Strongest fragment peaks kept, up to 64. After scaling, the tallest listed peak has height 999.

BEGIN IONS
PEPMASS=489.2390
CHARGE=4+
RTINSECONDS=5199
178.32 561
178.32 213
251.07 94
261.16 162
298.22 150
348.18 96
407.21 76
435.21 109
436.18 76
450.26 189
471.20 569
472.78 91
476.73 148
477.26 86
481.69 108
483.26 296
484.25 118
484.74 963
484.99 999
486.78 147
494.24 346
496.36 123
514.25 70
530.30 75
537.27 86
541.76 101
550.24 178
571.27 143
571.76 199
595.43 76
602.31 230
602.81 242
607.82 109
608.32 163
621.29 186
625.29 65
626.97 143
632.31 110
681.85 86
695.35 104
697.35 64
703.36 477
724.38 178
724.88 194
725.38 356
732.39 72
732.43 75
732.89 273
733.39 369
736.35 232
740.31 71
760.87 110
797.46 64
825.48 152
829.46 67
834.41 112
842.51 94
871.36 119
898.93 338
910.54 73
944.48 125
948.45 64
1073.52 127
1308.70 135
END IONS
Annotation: 514.25 is y8++, 571.76 is y9++, 621.29 is y10++, 571.27 is y14+++, 435.21 is z3+, 550.24 is z4+, 736.35 is z12++, 484.25 is c4+, 829.46 is c7+, 944.48 is c8+, 1073.52 is c9+, 537.27 is c9++, 703.36 is c12++, 760.87 is c13++, 834.41 is c14++, 898.93 is c15++, 695.35 is b6-H2O+, 348.18 is b6-H2O++, 484.74 is precursor-H2O++++, 484.99 is precursor-NH3++++
Shortlist: {"ELSHVFVDEGFKDFER": "99%"}
Mods: none
Molecular formula: C89H128N22O28
Precursor mass error: +0.0 ppm
Intensity explained: 40%
Bond coverage: 10 of 15
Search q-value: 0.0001

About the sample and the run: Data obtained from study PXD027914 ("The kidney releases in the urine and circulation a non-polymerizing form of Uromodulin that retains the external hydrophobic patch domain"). The protease here was trypsin. Peptide fragmentation: EThcD.